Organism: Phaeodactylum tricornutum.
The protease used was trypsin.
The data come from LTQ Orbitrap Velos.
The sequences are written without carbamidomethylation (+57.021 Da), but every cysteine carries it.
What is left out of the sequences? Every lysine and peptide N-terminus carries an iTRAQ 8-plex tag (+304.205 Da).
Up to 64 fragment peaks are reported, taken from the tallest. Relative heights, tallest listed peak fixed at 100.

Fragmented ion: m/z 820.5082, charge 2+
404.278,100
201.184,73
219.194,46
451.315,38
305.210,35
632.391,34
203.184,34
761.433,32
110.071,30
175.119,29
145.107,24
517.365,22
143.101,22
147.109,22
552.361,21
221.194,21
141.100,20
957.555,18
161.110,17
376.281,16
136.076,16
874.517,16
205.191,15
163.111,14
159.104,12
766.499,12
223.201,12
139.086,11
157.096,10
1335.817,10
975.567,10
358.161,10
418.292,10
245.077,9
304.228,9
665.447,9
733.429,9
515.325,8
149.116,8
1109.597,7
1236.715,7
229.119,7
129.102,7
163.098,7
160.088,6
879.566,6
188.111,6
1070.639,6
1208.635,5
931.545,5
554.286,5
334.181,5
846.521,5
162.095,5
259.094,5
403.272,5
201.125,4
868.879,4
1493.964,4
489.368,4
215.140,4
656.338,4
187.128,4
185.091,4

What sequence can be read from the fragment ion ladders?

The neutral mass of the precursor (m/z 820.5082, 2+) is 1639.002 Da.

y series, C-terminal end first, starting from the mass of water plus a proton (19.018):
y1 451.315: +432.297 = K(+304.21)
y2 552.361: +101.046 = T
y3 665.447: +113.086 = L/I
y4 766.499: +101.052 = T
y5 879.566: +113.067 = L/I
y(n) 1236.715: +357.149 = a gap of unknown composition
Taking the last y ion from MH+ leaves 403.29 = V with the terminal +304.21

In the b series, reading runs from the N-terminus and begins at a proton (1.007):
b1 404.278: +403.271 = V with the terminal +304.21
b2 517.365: +113.087 = L/I
b3 632.391: +115.026 = D
b4 761.433: +129.042 = E
b5 874.517: +113.084 = L/I
b6 975.567: +101.050 = T
Between the last b ion and the whole peptide (MH+ - H2O): 646.43 = a gap of unknown composition

Peptide: VLDELTLTK | calculated mass: 1639.002 Da. The masses do not tell L from I, so that choice is not read from the ladders.

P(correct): 99%
Peak assignments: 305.210 is tag ion | 358.161 is internal-LDE | 376.281 is a1 | 404.278 is b1 | 451.315 is y1 | 489.368 is a2 | 517.365 is b2 | 552.361 is y2 | 632.391 is b3 | 665.447 is y3 | 761.433 is b4 | 766.499 is y4 | 846.521 is a5 | 874.517 is b5 | 879.566 is y5 | 957.555 is b6-18 | 975.567 is b6 | 1070.639 is b7-18 | 1236.715 is y8